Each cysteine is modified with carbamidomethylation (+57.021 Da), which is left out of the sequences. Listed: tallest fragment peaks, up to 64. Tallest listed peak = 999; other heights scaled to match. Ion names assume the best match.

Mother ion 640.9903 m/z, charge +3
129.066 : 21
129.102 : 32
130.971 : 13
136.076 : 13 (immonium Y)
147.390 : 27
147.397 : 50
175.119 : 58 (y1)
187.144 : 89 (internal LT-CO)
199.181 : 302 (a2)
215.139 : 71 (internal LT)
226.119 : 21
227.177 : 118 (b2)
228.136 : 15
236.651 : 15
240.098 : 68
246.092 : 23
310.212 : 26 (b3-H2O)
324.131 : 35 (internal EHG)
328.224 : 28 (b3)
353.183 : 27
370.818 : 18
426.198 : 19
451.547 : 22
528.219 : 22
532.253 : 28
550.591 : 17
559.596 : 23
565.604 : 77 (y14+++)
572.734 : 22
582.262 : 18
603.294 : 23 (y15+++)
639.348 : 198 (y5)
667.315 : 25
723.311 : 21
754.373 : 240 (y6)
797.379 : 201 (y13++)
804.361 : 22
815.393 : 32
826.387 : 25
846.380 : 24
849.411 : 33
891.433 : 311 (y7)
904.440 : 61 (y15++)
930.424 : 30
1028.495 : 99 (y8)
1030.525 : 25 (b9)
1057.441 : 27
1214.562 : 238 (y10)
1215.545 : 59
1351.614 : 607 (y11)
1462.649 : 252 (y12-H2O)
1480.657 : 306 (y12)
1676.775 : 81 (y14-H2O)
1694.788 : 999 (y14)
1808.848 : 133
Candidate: LLTLEHGEHHDSTLYR (99%)
PTMs: none; Calculated mass: 1919.9490 Da; Precursor mass error: +0.1 ppm; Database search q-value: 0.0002; Precursor neutral mass: 1919.949 Da

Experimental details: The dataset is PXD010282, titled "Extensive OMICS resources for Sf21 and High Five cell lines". Organisms in this study: Spodoptera frugiperda and Trichoplusia ni. Recorded for this sample: strain: High Five; material: cells; extract: tryptic peptides, high pH reversed-phase prefractionated; method: MaxQuant Andromeda peak list, HCD FTMS. The protein sample was treated with trypsin for digestion. The peak lists were processed by MaxQuant, which moves fragments of known charge to their 1+ m/z.